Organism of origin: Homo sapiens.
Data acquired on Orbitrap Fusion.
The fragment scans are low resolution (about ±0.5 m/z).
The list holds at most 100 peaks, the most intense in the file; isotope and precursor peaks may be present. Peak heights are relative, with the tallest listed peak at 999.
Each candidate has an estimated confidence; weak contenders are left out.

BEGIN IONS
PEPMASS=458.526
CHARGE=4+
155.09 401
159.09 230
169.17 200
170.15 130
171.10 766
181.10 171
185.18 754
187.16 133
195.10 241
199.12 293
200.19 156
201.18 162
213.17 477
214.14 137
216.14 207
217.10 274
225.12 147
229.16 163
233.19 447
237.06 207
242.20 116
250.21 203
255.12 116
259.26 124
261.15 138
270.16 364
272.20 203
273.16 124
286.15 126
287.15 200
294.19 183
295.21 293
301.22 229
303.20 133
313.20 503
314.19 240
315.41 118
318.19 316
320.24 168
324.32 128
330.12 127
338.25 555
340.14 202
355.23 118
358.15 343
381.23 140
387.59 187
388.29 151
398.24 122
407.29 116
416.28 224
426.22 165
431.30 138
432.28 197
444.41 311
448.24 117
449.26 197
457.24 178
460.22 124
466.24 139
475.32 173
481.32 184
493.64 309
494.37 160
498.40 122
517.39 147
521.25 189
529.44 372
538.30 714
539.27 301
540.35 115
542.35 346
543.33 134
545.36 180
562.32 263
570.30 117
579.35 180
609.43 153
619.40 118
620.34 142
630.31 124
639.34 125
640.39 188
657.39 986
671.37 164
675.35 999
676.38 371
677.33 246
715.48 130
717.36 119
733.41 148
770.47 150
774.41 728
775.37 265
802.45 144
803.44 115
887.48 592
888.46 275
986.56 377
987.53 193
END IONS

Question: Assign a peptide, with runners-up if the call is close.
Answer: LK[+8.0142]PTNLGIVLVHGYYK[+8.0142]
Chance of being right: 99%

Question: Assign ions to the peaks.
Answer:
- y1, 155.09
- b2-NH3, 233.19
- b2, 250.21
- y2, 318.19
- b6^2 or y5^2, 338.25
- b4-NH3, 431.30
- y7^2, 444.41
- b4, 448.24
- y3, 481.32
- y8^2, 493.64
- y4-NH3, 521.25
- b10^2, 529.44
- y4, 538.30
- y4+i, 539.27
- b5-NH3, 545.36
- b5, 562.32
- b6-H2O or y5-H2O, 657.39
- y5, 675.35
- y5+i, 676.38
- y6, 774.41
- y6+i, 775.37
- y7, 887.48
- y7+i, 888.46
- y8, 986.56
- y8+i, 987.53

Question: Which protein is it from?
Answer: DNA topoisomerase 3-beta-1 (TOP3B, O95985), residues 535 to 550.

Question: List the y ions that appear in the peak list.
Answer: y1, y2, y3, y4, y5, y6, y7 and y8.